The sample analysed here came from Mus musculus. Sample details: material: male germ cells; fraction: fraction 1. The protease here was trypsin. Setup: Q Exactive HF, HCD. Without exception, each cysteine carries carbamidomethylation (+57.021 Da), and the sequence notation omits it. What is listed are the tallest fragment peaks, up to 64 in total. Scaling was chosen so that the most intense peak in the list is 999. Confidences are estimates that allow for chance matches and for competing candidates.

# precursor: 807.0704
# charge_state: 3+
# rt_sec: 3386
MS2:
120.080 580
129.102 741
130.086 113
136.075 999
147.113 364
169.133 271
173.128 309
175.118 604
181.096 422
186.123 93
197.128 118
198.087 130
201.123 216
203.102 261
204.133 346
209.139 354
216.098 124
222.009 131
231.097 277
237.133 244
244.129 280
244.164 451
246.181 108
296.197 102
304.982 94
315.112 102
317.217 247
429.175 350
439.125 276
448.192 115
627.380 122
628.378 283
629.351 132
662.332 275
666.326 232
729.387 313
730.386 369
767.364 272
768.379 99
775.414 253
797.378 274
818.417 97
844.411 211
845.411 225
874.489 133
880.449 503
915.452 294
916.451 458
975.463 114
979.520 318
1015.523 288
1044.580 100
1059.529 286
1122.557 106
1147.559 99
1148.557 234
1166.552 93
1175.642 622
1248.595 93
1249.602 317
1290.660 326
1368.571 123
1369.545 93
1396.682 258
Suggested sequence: LSNADIHGVHSEN[+0.9840]GLVLSEELGK
Match confidence: 70%
Runners-up: LSN[+0.9840]ADIHGVHSENGLVLSEELGK, probability 10%
Same sequence; the site is what is uncertain.
Observed mass: 2418.189 Da
Explained peaks, taking the likeliest candidate: 129.10 is y1-H2O; 147.11 is y1; 204.13 is y2; 173.13 is a2; 662.33 is y6; 775.41 is y7; 317.22 is y3; 201.12 is b2; 874.49 is y8; 130.09 is y1-NH3; 1044.58 is y10; 186.12 is y2-H2O